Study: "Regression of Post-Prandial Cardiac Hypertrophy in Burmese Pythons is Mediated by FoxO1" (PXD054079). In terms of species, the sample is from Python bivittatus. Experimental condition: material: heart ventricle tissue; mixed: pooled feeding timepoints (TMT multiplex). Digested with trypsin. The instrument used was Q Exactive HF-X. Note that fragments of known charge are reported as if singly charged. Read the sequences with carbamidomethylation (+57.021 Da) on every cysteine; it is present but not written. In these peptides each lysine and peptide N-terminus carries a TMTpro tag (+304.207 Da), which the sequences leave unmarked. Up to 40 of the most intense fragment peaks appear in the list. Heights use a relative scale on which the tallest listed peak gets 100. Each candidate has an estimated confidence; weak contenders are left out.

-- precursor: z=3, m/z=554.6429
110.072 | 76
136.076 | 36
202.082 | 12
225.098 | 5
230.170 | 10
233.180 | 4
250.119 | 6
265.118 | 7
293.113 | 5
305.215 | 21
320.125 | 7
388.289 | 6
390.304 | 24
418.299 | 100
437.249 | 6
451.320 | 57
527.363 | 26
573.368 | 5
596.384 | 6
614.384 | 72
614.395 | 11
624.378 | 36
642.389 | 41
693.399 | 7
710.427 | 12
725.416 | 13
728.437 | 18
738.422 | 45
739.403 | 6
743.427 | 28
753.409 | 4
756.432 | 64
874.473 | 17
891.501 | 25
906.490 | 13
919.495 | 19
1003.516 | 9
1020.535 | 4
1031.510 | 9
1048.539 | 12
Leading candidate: IHSNYEYK (confidence 0.99)
Molecular formula: C64[13C]14H118N14[15N]4O21
Precursor mass error: -0.1 ppm
Intensity explained: 89%
Bonds covered: 6 of 7
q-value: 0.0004
Protein: Nebulette isoform X1 (NEBL, A0A9F2NVJ8)
Location: 296-303
Measured neutral mass: 1660.907 Da
Order not fixed by the main ion series: H2-S3
Peak annotations: y1 = 451.320; y2 = 614.384; y3 = 743.427; y4 = 906.490; y5 = 1020.535; b1 = 418.299; b3 = 642.389; b4 = 756.432; b5 = 919.495; b6 = 1048.539; y3-H2O = 725.416; b3-H2O = 624.378; b4-H2O = 738.422; b4-NH3 = 739.403; b6-NH3 = 1031.510; a1 = 390.304; a2 = 527.363; a3 = 614.395; a4 = 728.437; a5 = 891.501; internal-SN = 202.082; internal-HS = 225.098; internal-YE-CO = 265.118; internal-YE = 293.113; imm H = 110.072; imm Y = 136.076; intact tag = 305.215